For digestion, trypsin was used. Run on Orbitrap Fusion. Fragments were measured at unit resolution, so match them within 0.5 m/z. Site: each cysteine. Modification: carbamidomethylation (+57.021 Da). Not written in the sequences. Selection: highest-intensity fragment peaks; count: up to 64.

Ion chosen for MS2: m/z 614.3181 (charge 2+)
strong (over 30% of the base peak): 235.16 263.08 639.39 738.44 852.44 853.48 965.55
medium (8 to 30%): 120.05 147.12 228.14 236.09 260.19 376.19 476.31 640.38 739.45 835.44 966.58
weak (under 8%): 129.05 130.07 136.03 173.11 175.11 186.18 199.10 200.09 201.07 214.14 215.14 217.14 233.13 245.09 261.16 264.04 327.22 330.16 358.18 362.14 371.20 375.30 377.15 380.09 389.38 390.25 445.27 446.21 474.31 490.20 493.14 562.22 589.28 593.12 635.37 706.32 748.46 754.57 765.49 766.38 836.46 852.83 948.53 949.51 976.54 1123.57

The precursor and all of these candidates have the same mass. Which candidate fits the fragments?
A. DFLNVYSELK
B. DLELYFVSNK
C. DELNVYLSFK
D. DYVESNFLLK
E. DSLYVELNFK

Answer: A (DFLNVYSELK).

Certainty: very high, 99%
Assignments: 147.12 [y1+], 260.19 [y2+], 389.38 [y3+], 476.31 [y4+], 639.39 [y5+], 738.44 [y6+], 852.44 [y7+], 965.55 [y8+], 263.08 [b2+], 376.19 [b3+], 490.20 [b4+], 589.28 [b5+], 129.05 [y1-H2O+], 371.20 [y3-H2O+], 835.44 [y7-NH3+], 948.53 [y8-NH3+], 245.09 [b2-H2O+], 358.18 [b3-H2O+], 235.16 [a2+], 120.05 [Imm-F], 136.03 [Imm-Y], 640.38 [y5+ isotope], 739.45 [y6+ isotope], 836.46 [y7-NH3+ isotope], 966.58 [y8+ isotope]